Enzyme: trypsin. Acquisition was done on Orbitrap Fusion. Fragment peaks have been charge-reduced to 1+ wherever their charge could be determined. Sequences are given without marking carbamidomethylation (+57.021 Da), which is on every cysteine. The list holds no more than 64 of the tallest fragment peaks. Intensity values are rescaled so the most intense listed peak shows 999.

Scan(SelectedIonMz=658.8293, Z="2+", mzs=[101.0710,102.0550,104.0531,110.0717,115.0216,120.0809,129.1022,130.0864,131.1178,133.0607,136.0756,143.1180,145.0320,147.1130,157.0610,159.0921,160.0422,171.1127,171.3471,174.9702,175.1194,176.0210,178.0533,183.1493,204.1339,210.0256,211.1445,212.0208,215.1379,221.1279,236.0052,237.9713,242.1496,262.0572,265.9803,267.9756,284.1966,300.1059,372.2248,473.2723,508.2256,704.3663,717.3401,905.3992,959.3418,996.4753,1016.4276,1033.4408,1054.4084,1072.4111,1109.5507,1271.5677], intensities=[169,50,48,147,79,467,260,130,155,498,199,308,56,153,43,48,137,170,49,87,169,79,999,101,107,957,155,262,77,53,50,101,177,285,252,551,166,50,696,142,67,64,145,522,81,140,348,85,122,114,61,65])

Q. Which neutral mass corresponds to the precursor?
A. It comes to 1315.644 Da, via (m/z − 1.00728) × 2.

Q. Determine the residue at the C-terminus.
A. Lysine (K).

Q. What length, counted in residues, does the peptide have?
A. A total of 13 residues.

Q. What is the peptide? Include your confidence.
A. GLIQGMEDTPAGK (99%)

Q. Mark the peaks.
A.
imm(Q): 101.0710
imm(E): 102.0550
imm(M): 104.0531
y1-18: 129.1022
y1-17: 130.0864
a2: 143.1180
y1: 147.1130
b2: 171.1127
y2: 204.1339
b3: 284.1966
y4: 372.2248
y5: 473.2723
y10-18(2+): 508.2256
y7: 717.3401
y9: 905.3992
y10-17: 1016.4276

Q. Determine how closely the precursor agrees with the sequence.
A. The expected m/z is 658.8294, making the error -0.1 ppm.

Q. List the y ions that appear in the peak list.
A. y1, y2, y4, y5, y7 and y9.

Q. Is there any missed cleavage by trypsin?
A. No, none.

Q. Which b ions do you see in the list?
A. b2 and b3.